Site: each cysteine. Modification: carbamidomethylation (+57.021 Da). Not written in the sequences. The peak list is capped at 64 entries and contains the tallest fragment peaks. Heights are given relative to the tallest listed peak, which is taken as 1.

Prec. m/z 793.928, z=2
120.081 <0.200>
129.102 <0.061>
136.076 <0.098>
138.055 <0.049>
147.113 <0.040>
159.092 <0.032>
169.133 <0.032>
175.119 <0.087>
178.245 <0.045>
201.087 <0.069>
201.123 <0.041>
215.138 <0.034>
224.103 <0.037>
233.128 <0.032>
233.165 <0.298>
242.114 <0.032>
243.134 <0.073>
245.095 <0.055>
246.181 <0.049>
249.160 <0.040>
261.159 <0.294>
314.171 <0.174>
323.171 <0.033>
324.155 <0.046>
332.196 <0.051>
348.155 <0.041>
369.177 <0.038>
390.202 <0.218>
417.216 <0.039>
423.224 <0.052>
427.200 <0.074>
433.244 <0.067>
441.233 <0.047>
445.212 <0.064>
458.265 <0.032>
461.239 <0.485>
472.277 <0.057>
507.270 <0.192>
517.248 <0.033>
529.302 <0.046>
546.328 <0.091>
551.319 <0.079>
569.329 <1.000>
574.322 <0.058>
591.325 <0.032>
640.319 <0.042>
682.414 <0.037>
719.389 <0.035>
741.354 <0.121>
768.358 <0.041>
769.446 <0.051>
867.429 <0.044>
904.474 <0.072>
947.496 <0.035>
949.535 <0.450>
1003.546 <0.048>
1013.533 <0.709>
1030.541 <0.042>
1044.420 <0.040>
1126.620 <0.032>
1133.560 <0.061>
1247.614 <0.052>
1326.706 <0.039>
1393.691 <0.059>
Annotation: 120.081 -> imm F; 129.102 -> y1-H2O+; 147.113 -> y1+; 201.087 -> internal-EA; 201.123 -> internal-SI; 215.138 -> internal-LE-CO; 233.165 -> a2+; 243.134 -> internal-LE; 245.095 -> internal-PM[Oxidation]; 246.181 -> y2+; 261.159 -> b2+; 314.171 -> internal-LEA; 324.155 -> internal-PPE; 390.202 -> b3+; 423.224 -> internal-PPEV; 433.244 -> a4+; 445.212 -> internal-IPM[Oxidation]S; 461.239 -> b4+; 472.277 -> y4+; 507.270 -> y9++; 546.328 -> a5+; 551.319 -> y5-H2O+; 569.329 -> y5+; 574.322 -> b5+; 682.414 -> y6+; 769.446 -> y7+; 949.535 -> y9-CH4SO+; 1013.533 -> y9+; 1126.620 -> y10+; 1326.706 -> y12+
Peptide call: FLEAIPM[Oxidation]SIPPEVK
Assignment confidence: 90%
Alternatives: FLEAIP[Oxidation]MSIPPEVK [10%]
The peaks do not settle the modification site.
Elemental formula: C74H119N15O21S
Monoisotopic mass: 1585.8426 Da
Cleavages seen: 10 of 13
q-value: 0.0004
From protein: Alpha-1-antitrypsin (SERPINA1, P01009)
Location: 376-389
Protein's organism: Homo sapiens
Measured neutral mass: 1585.841 Da

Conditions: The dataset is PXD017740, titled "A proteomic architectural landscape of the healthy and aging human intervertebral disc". Sampled organism(s): Homo sapiens. The sample: material: intervertebral disc; extract: 4M guanidine hydrochloride extract, tryptic peptides; fraction: high pH reversed-phase fraction 2. Digest: trypsin. Acquisition details: instrument Orbitrap Fusion Lumos, fragmentation HCD.